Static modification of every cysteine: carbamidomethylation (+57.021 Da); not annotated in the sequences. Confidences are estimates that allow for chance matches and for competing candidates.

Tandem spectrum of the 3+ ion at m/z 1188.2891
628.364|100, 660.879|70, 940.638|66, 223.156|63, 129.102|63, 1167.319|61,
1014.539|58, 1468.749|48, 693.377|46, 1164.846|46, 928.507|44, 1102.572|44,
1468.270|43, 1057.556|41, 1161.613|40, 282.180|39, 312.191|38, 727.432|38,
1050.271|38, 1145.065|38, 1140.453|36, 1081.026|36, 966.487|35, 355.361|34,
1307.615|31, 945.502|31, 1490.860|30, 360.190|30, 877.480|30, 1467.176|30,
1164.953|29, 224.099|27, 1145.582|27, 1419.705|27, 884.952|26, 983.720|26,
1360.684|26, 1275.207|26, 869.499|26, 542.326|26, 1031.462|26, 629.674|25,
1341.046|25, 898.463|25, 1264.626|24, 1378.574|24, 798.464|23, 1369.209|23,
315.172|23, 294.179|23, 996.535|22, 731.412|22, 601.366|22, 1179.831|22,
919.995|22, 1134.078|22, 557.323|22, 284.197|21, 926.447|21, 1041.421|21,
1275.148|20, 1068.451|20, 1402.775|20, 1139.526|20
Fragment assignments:
557.323,y5
628.364,y6
727.432,y7
798.464,y8
1014.539,y10
1161.613,y11
1402.775,y13
928.507,y18++
1264.626,y24++
601.366,b5
1145.065,b21++
1275.148,b23++
1468.270,b27++
129.102,y1-H2O
996.535,y10-H2O
693.377,y13-NH3++
919.995,y18-NH3++
282.180,internal-LAP
294.179,internal-TPL-H2O
312.191,internal-TPL
360.190,internal-PYV
Proposed peptide: LKPYVSYLAPESEETPLTAAQLFSEAVAPAIEK
Certainty: 0.90
Modified residues: none; Elemental formula: C164H256N36O52; Precursor error: -1.1 ppm; Bond coverage: 11 of 32; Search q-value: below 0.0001; Precursor neutral mass: 3561.845 Da

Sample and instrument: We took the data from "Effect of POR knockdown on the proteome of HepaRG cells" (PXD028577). Organism(s): Homo sapiens. Sample conditions: strain: HepaRG; material: differentiated HepaRG cells. Protein digestion was performed with trypsin. Measured on 6550 iFunnel Q-TOF LC/MS.